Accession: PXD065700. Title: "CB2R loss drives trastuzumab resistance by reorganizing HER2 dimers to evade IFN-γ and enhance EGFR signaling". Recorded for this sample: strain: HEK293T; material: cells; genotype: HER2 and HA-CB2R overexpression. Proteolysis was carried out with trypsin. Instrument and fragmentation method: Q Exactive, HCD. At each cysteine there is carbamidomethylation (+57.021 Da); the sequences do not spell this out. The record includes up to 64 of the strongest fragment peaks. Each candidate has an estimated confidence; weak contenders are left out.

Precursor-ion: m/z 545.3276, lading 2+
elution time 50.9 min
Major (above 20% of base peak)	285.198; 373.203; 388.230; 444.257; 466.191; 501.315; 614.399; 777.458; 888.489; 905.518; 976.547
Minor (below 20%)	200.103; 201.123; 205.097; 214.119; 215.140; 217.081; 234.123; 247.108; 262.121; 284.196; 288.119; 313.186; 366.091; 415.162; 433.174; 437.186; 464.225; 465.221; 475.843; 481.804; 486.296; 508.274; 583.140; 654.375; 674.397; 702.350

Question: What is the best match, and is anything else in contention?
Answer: LAQYLINVR (confidence 0.99)

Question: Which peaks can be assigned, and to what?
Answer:
- 200.103: internal AQ
- 214.119: internal NV
- 313.186: b3
- 388.230: y3
- 501.315: y4
- 614.399: y5
- 777.458: y6
- 888.489: y7-NH3
- 905.518: y7
- 976.547: y8

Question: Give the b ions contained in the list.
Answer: b3.

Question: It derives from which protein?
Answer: Poly(rC)-binding protein 2 (PCBP2, Q15366), residues 346 to 354.

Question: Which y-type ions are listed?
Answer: y3, y4, y5, y6, y7 and y8.

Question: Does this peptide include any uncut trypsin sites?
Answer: None.